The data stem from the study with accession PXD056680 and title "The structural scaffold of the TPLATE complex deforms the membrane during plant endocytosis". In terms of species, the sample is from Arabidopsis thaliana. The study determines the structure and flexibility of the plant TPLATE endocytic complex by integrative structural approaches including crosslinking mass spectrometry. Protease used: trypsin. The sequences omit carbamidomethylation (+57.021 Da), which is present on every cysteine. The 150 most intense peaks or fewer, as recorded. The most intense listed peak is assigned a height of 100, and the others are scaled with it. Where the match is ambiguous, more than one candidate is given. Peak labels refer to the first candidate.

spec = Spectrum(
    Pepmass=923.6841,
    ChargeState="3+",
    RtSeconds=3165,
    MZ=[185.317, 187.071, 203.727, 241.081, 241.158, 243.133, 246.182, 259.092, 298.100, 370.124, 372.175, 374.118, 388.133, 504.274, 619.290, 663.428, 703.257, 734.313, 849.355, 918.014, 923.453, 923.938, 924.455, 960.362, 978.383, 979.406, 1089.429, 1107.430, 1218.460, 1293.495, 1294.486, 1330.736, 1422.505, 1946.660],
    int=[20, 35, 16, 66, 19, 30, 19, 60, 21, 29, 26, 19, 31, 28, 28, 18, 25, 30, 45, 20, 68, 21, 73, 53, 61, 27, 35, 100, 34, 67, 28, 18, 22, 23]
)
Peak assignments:
int. EG 187.071
int. EE-H2O 241.081
b2 243.133
y2 246.182
int. EE 259.092
int. EEE-H2O 370.124
b3 372.175
int. EED 374.118
int. EEE 388.133
y4 504.274
y5 619.290
y12-NH3(2+) 703.257
y6 734.313
y7 849.355
p-NH3(3+) 918.014
b8 960.362
y8 978.383
b9 1089.429
y9 1107.430
b10 1218.460
y11 1293.495
Ranked matches:
  IEEESENEEEEEGEEEDDDEEVK, 99%
Modified residues: none; Molecular formula: C108H161N25O60; Error: -0.4 ppm; Intensity explained: 69%; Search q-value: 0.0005; Order taken from the database: I1-E2, E4-E8, G13-E14, V22-K23